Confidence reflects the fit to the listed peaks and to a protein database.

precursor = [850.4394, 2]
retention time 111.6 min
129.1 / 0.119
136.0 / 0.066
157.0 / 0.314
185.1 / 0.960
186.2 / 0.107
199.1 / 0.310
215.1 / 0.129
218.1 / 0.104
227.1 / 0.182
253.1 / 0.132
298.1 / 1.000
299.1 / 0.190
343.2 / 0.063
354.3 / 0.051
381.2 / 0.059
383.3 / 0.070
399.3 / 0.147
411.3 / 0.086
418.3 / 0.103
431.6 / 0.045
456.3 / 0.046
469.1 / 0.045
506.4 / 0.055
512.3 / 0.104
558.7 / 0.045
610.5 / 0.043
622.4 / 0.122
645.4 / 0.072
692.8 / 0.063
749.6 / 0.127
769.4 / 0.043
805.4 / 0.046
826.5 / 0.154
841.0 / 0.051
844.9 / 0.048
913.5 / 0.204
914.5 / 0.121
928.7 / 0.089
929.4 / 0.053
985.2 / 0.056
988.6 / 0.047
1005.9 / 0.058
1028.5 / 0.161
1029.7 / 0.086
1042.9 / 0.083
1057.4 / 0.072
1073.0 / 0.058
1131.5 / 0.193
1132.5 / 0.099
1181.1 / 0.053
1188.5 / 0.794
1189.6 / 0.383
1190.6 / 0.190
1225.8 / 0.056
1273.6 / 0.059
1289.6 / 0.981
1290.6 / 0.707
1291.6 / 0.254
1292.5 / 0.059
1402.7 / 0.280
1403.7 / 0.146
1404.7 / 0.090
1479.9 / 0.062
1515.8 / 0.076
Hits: {"AILITGCDSGFGFSLAK": "99%"}
Mass error: -0.5 ppm
Matched intensity: 70%
From protein: D-beta-hydroxybutyrate dehydrogenase, mitochondrial (Bdh1, Q80XN0)
Location: 57-73
Protein's organism: Mus musculus
Order not shown by the fragments: A1-I2, G10-F11, G12-F13, S14-L15, A16-K17
Matched peaks:
| m/z | ion |
|---|---|
| 218.1 | y2 |
| 418.3 | y4 |
| 622.4 | y6 |
| 826.5 | y8 |
| 913.5 | y9 |
| 1028.5 | y10 |
| 1131.5 | y11 |
| 1188.5 | y12 |
| 1289.6 | y13 |
| 645.4 | y13++ |
| 1402.7 | y14 |
| 1515.8 | y15 |
| 185.1 | b2 |
| 298.1 | b3 |
| 411.3 | b4 |
| 512.3 | b5 |
| 129.1 | y1-H2O |
| 692.8 | y14-H2O++ |
| 749.6 | y15-H2O++ |
| 157.0 | a2 |
| 383.3 | a4 |
| 914.5 | y9 13C |
| 1029.7 | y10 13C |
| 1132.5 | y11 13C |
| 1189.6 | y12 13C |
| 1290.6 | y13 13C |
| 1403.7 | y14 13C |

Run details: The specimen is from Mus musculus. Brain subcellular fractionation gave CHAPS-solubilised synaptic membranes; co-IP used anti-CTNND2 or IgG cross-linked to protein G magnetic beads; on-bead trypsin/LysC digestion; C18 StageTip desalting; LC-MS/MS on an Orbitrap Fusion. Experimental condition: strain: Swiss; material: brain synaptic membrane fraction; time: postnatal day 15. The protease used was trypsin. Note that the data were acquired on Orbitrap Fusion with HCD fragmentation. Fragments were measured at unit resolution, so match them within 0.5 m/z.